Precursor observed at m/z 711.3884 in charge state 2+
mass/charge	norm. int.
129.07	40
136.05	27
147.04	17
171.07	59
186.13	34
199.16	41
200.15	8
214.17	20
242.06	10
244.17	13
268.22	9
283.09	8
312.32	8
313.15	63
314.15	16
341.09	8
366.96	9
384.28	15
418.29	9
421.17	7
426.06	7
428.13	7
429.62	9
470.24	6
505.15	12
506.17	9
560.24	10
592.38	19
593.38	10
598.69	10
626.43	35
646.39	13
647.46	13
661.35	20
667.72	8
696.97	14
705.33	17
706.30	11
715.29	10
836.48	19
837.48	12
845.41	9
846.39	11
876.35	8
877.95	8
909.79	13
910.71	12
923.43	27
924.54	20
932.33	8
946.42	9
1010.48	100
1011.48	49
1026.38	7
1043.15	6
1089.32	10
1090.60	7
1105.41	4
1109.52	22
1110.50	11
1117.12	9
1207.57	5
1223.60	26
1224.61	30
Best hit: VVNVSSMLSSSALK
How sure: 0.99
Competing matches: none close
PTMs: none
Chemical formula: C60H108N16O21S
Intensity explained: 53%
Protein: carbonyl reductase (NADPH) (cbr1.L, A0A1L8HCF0)
Position in protein: 135-148
Protein's organism: Xenopus laevis
Order not shown by the fragments: S11-L13
Annotated peaks: y1-H2O = 129.07; y1 = 147.04; a2 = 171.07; b2 = 199.16; y2-H2O = 242.06; b3 = 313.15; a4 = 384.28; y4 = 418.29; y5 = 505.15; y6 = 592.38; y7 = 705.33; y8 = 836.48; y8 13C = 837.48; y9 = 923.43; y9 13C = 924.54; y10 = 1010.48; y10 13C = 1011.48; y11 = 1109.52; y11 13C = 1110.50; y12 = 1223.60

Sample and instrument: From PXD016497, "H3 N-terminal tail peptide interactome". Sample source (organism): Xenopus laevis. Experimental condition: material: egg extract; extract: biotinylated H3.3 N-terminal tail peptide pull-down, streptavidin beads. The peptides come from proteins digested with trypsin. Acquisition: HCD on Orbitrap Fusion. Fragment tolerance: 0.5 m/z.